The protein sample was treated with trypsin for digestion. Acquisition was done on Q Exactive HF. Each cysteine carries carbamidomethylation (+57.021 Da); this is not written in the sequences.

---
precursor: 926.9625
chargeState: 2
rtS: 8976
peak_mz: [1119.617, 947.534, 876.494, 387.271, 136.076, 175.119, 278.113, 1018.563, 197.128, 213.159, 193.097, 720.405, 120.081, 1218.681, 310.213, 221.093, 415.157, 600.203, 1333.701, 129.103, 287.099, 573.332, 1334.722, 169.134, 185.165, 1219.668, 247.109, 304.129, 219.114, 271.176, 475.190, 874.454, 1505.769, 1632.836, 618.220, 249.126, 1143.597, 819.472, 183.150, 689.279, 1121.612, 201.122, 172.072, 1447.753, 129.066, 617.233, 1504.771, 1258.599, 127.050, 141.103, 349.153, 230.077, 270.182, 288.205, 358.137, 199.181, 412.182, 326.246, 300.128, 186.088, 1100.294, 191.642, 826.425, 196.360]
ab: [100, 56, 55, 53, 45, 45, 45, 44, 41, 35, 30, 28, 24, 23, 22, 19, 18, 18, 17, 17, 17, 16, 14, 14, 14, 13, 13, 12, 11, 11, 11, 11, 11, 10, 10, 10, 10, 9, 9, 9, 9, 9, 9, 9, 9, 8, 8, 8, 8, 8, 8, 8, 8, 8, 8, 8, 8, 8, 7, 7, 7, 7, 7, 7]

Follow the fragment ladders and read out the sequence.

Taking the precursor at m/z 926.9625 with its charge of 2+, we get a neutral mass of 1851.910 Da.

The y-ion series, read from the C-terminus, with a start of 19.018 (water plus a proton):
y1 175.119: +156.101 = R
y2 288.205: +113.086 = L/I
y3 387.271: +99.066 = V
y 573.332: +186.061 = a mass that would fit W, or A + D, or E + G
y 720.405: +147.073 = F
y 819.472: +99.067 = V
y 876.494: +57.022 = G
y 947.534: +71.040 = A
y 1018.563: +71.029 = A
y 1119.617: +101.054 = T
y 1218.681: +99.064 = V
y 1333.701: +115.020 = D
y 1447.753: +114.052 = N
y 1504.771: +57.018 = G
y 1632.836: +128.065 = a mass that would fit Q, or A + G
MH+ minus the last y ion: 220.08 = a mass that would fit G + Y

b ladder from the N-terminus, baseline proton = 1.007:
b2 221.093: +220.086 = a mass that would fit G + Y
b3 278.113: +57.020 = G
b4 349.153: +71.040 = A

Result: {220.086}GAGNDVTAAGVF{186.061}VLR, incomplete where a mass is shown. Read L as L or I.

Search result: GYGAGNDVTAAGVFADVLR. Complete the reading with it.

- GY: calculated 220.085, observed 220.086
- AD: calculated 186.064, observed 186.061
The whole peptide comes to 1851.912 Da, against 1851.910 measured.

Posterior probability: 99%
Interpreted peaks: 120.081 -> immonium F, 129.066 -> GA internal, 136.076 -> immonium Y, 172.072 -> GN internal, 175.119 -> y1, 185.165 -> VL-CO internal, 186.088 -> GAG internal, 193.097 -> a2, 201.122 -> VT internal, 213.159 -> VL internal, 219.114 -> FA internal, 221.093 -> b2, 230.077 -> ND internal, 271.176 -> y2-NH3, 278.113 -> b3, 287.099 -> GND internal, 288.205 -> y2, 300.128 -> GAGN internal, 349.153 -> b4, 358.137 -> AGND internal, 387.271 -> y3, 573.332 -> y5, 617.233 -> b7-H2O, 618.220 -> b7-NH3, 720.405 -> y6, 819.472 -> y7, 876.494 -> y8, 947.534 -> y9, 1018.563 -> y10, 1119.617 -> y11, 1218.681 -> y12, 1333.701 -> y13, 1447.753 -> y14, 1504.771 -> y15, 1505.769 -> y15 iso1, 1632.836 -> y17